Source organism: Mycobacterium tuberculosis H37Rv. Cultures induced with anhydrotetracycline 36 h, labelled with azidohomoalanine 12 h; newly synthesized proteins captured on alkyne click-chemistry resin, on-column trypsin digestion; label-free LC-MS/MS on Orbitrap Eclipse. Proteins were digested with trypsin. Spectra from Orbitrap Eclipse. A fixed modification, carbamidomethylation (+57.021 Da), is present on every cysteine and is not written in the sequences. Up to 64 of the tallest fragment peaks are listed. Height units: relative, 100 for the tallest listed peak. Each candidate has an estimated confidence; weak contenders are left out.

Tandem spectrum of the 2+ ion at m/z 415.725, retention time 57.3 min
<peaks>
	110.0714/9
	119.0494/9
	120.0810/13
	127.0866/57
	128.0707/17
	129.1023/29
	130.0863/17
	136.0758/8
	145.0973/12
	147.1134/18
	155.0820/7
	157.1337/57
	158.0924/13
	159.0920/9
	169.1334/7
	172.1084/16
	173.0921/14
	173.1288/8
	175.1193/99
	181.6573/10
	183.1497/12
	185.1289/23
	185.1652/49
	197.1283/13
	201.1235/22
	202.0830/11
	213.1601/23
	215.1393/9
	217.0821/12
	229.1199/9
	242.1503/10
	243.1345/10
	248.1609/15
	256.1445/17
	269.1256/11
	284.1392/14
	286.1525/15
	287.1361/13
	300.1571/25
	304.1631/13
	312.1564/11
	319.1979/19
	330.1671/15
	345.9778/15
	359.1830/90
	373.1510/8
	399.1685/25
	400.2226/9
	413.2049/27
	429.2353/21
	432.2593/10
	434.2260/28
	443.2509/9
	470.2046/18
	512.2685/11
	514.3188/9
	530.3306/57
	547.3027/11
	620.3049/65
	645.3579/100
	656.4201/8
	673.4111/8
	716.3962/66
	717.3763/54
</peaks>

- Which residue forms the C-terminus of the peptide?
  K, lysine.

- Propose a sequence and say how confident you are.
  LPWDATK
Reliability: confident

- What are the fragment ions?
  129.1023 y(1)-H2O, 130.0863 y(1)-NH3, 147.1134 y(1), 159.0920 W immonium, 183.1497 a(2), 248.1609 y(2), 319.1979 y(3), 359.1830 y(6)++, 434.2260 y(4), 620.3049 y(5)

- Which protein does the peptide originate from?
  ER-bound oxygenase mpaB/mpaB'/Rubber oxygenase catalytic domain-containing protein (Rv0276, O53682), residues 255 to 261.

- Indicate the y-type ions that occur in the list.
  y1, y2, y3, y4, y5 and y6.

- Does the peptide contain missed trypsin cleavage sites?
  Count: 0.